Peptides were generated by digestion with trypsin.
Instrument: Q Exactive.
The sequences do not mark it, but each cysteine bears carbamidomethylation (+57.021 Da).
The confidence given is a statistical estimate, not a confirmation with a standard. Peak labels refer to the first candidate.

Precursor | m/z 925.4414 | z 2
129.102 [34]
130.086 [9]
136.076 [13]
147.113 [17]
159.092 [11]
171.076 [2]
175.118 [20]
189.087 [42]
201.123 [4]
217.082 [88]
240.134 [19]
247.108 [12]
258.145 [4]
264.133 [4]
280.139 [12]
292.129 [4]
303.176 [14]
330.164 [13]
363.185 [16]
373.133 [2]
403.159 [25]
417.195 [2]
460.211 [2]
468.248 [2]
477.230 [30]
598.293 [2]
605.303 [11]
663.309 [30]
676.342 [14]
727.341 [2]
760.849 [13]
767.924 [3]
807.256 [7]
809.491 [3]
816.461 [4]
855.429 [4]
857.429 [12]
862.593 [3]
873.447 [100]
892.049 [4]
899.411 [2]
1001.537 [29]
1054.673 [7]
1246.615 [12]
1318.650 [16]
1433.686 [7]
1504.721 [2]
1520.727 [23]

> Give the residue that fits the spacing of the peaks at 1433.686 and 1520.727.
The gap comes to 87.041. The residue that fits is serine (S), residue mass 87.032.

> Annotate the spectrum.
147.113 → y1 +K
363.185 → y3 +SE
477.230 → y4 +N
663.309 → y5 +W
873.447 → y7 +PI
1001.537 → y8 +K
1318.650 → y11 +STE
1433.686 → y12 +D
1520.727 → y13 +S
217.082 → b2 +SE
330.164 → b3 +I
417.195 → b4 +S
129.102 → y1-H2O
130.086 → y1-NH3
258.145 → y2-H2O
855.429 → y7-H2O
189.087 → a2
201.123 → internal IS
598.293 → internal PIWNS
727.341 → internal PIWNSE
159.092 → imm(W)

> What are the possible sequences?
1. SEISDSTEKPIWNSEK, probability 99%
Further peaks fit a co-eluting peptide: QYQALGGGANTIAHGYTK/2 at m/z 925.46, with b2 292.129, y4 468.248, y5 605.303, y6 676.342, y13 1246.615